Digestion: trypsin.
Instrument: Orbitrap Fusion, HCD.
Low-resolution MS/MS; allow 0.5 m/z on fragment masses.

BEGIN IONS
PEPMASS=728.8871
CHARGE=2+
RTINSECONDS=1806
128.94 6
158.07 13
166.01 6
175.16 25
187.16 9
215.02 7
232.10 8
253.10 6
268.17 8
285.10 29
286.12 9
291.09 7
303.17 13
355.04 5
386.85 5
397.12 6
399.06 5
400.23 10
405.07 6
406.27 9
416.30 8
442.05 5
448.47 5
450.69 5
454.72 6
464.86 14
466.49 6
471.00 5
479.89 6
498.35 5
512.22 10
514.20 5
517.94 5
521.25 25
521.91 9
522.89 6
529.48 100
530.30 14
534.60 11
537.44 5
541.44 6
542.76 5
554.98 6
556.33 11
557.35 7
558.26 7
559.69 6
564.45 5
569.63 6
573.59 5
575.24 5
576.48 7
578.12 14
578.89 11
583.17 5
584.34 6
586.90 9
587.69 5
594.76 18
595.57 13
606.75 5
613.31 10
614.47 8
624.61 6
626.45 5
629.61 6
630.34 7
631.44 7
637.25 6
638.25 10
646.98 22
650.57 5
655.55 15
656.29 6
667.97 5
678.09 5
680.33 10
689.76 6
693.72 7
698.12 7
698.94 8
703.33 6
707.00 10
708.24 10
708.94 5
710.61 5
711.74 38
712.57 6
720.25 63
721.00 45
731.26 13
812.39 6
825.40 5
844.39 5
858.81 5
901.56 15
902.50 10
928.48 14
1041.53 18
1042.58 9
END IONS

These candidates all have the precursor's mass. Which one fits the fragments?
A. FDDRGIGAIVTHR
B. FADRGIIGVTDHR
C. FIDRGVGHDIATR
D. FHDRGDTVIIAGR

Best fit: D

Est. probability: 99%
Annotated peaks: 158.07 y_1-NH3 | 175.16 y_1 | 232.10 y_2 | 285.10 b_2 | 303.17 y_3 | 400.23 b_3 | 416.30 y_4 | 464.86 b_8^2 | 521.25 b_9^2 | 529.48 y_5 or y_10^2 | 556.33 b_4 | 586.90 y_11^2 | 613.31 b_5 | 655.55 y_12^2 | 720.25 precursor-H2O^2 | 812.39 b_7-NH3 | 901.56 y_9 | 902.50 y_9+i | 928.48 b_8 | 1041.53 b_9 | 1042.58 b_9+i